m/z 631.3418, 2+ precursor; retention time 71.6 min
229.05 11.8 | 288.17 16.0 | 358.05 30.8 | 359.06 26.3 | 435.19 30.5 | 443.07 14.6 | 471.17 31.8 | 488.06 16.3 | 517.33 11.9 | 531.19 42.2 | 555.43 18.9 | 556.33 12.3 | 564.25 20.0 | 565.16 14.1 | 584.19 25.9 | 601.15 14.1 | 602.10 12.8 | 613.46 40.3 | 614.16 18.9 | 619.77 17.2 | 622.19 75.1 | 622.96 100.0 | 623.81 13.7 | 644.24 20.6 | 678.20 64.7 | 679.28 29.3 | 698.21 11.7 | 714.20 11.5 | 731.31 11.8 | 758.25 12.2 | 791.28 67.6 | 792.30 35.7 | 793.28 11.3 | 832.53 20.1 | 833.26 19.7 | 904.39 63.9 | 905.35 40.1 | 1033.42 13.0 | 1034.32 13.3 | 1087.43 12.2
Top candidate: IDEILNEFLR
Confidence: confident, 99%
Mods: none; Precursor error: -1.9 ppm; Backbone bonds with an ion: 8 of 9; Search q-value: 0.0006; Measured neutral mass: 1260.669 Da; Residues whose order the peaks leave open: I1-D2
Ions assigned: 288.17 [y2], 435.19 [y3], 564.25 [y4], 678.20 [y5], 791.28 [y6], 904.39 [y7], 1033.42 [y8], 517.33 [y8^2+], 229.05 [b2], 358.05 [b3], 471.17 [b4], 584.19 [b5], 698.21 [b6], 1087.43 [b9], 443.07 [a4], 622.19 [p-18^2+], 679.28 [y5 M+1], 792.30 [y6 M+1], 905.35 [y7 M+1]

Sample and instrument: Proteolytic enzyme: trypsin. The data were collected using CID fragmentation. Fragment tolerance: 0.5 m/z.